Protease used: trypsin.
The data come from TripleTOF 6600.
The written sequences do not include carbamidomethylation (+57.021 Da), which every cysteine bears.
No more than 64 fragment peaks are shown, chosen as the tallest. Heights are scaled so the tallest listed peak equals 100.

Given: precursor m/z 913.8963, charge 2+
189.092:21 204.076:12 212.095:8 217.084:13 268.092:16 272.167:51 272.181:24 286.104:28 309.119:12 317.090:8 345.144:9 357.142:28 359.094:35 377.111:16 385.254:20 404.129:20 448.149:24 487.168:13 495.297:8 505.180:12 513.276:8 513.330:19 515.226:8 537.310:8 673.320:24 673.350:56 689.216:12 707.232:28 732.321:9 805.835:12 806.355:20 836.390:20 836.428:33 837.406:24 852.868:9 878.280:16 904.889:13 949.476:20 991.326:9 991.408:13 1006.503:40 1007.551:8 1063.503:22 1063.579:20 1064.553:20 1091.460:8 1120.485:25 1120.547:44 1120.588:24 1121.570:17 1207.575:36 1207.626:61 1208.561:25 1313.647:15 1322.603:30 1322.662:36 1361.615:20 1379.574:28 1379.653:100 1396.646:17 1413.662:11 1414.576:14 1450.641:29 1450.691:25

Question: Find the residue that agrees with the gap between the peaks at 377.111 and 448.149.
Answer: The residue matching the gap of 71.038 is alanine (A), residue mass 71.037.

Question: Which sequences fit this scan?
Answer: DTCAGDSGGGLYCQLPR (prob. 99%)

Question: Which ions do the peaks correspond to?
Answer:
272.167  y2
385.254  y3
673.350  y5
949.476  y7
1006.503  y8
1120.547  y10
1207.575  y11
1322.603  y12
1379.653  y13
1450.691  y14
217.084  b2
377.111  b3
448.149  b4
505.180  b5
707.232  b7
878.280  b10
1361.615  y13-H2O
487.168  b5-H2O
689.216  b7-H2O
904.889  p-H2O²⁺